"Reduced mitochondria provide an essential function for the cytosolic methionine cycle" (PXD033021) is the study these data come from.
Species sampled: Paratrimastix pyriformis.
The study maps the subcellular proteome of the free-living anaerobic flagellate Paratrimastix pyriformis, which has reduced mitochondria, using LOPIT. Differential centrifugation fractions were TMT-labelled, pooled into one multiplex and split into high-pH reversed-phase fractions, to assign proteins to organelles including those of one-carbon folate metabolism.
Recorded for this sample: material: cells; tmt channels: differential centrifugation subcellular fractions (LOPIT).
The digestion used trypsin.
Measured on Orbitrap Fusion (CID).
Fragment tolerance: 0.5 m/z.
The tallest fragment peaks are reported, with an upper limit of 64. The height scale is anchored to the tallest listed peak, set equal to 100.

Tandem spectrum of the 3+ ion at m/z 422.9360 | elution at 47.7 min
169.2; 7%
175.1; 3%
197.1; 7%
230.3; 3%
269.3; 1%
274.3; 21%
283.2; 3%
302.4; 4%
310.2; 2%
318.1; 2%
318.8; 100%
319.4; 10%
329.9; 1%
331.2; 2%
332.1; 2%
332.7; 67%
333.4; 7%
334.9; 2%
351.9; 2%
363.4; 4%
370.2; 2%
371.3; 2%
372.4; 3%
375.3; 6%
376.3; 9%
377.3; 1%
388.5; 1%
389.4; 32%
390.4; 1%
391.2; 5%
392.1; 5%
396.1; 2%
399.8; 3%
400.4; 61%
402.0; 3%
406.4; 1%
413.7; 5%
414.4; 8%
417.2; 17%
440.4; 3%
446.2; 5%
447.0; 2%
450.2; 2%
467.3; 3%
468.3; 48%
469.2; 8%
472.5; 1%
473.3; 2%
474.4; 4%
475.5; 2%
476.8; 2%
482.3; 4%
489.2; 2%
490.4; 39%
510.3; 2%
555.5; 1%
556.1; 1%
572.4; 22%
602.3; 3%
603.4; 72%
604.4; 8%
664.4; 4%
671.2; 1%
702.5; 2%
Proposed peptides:
1. (+229.16)-THPVINK(+229.16)	near certain
Modified residues: a TMT 6/10/11-plex tag on the N-terminus and a TMT 6/10/11-plex tag on K7 | Formula: C52[13C]8H101N13[15N]2O14 | Monoisotopic mass: 1265.7862 Da | Error: +0.0 ppm | Cleavages seen: 6 of 6 | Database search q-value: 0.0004 | Protein: Coatomer subunit delta (CopD) (PAPYR_2527, A0ABQ8UPI1) | Organism: Paratrimastix pyriformis | Observed mass: 1265.786 Da | Residues the ladder does not order: none
Assignments: [(376.3, "y1"), (490.4, "y2"), (603.4, "y3"), (702.5, "y4"), (400.4, "y5++"), (331.2, "b1"), (468.3, "b2"), (664.4, "b4"), (332.7, "b4++"), (389.4, "b5++"), (473.3, "y2-NH3"), (450.2, "b2-H2O"), (274.3, "b3-H2O++"), (417.2, "precursor-H2O+++"), (377.3, "y1 isotope"), (469.2, "b2 isotope"), (604.4, "y3 isotope")]